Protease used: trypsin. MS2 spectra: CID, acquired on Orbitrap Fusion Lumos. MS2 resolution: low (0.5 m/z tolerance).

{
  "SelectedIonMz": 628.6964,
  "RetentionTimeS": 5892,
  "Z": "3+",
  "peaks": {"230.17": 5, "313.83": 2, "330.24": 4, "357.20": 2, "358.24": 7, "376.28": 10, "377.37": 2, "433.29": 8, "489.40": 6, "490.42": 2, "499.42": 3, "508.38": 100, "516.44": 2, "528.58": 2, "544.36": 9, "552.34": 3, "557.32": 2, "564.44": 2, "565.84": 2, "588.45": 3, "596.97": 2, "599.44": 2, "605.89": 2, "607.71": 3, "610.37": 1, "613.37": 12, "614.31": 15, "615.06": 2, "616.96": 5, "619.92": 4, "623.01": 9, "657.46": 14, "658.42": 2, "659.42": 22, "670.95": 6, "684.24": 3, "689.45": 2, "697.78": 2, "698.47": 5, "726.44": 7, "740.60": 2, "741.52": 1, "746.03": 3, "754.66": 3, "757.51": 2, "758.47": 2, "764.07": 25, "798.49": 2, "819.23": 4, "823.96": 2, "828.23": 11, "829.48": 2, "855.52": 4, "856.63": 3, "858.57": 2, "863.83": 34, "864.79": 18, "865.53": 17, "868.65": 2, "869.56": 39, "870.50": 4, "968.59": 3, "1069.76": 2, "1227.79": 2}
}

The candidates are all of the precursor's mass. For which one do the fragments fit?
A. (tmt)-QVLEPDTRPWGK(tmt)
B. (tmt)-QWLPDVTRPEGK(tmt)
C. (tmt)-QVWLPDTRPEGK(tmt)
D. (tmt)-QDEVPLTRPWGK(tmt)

B

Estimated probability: 99%
Peak annotations:
376.28 y1+
377.37 y1+ isotope
433.29 y2+
499.42 y7-H2O++
508.38 y7++
544.36 b2+
565.84 y8++
613.37 b8++
614.31 y9++
623.01 precursor-H2O+++
657.46 b3+
658.42 b3+ isotope
659.42 y4+
670.95 y10++
746.03 b11-H2O++
764.07 y11++
869.56 b5+
870.50 b5+ isotope
968.59 b6+